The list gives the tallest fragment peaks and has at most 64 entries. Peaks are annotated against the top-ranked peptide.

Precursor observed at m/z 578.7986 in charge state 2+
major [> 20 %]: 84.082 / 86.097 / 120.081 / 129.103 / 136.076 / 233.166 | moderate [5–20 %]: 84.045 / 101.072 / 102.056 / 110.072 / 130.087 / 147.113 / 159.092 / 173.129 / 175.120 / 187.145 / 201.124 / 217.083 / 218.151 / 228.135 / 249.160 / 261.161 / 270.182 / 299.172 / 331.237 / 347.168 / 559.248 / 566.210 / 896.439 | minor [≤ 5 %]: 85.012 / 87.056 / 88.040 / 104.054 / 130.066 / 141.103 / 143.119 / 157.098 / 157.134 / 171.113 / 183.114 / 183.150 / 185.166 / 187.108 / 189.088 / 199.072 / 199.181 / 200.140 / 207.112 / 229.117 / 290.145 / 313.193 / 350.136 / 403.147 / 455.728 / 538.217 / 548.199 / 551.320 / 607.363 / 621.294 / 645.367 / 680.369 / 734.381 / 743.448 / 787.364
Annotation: {"120.081": "imm(F)", "86.097": "imm(L/I)", "233.166": "a2", "136.076": "imm(Y)", "129.103": "y1-H2O", "84.082": "imm(K-NH3)", "147.113": "y1", "896.439": "y8", "201.124": "y2-NH3", "261.161": "b2", "218.151": "y2", "130.087": "y1-NH3", "102.056": "imm(E)", "84.045": "imm(E-H2O)", "217.083": "SE internal", "331.237": "y3", "680.369": "y6", "551.320": "y5", "189.088": "SE-CO internal", "403.147": "SEEG internal", "350.136": "EGY internal", "200.140": "y2-H2O", "199.072": "SE-H2O internal"}
First choice: FLSEEGYIAK (confident, 99%)
Elemental formula: C54H81N11O17 | Theoretical neutral mass: 1155.5812 Da | Cleavages seen: 6 of 9 | Protein match: Putative two component response regulator (KsCSTR_17130, Q1Q227) | Location: 24-33

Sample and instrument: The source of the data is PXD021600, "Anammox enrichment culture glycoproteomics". The study's record names Candidatus Kuenenia stuttgartensis and Candidatus Brocadia sapporoensis. Recorded for this sample: material: enrichment culture biomass. The enzyme used for digestion was trypsin. Fragmentation: HCD; instrument: Q Exactive.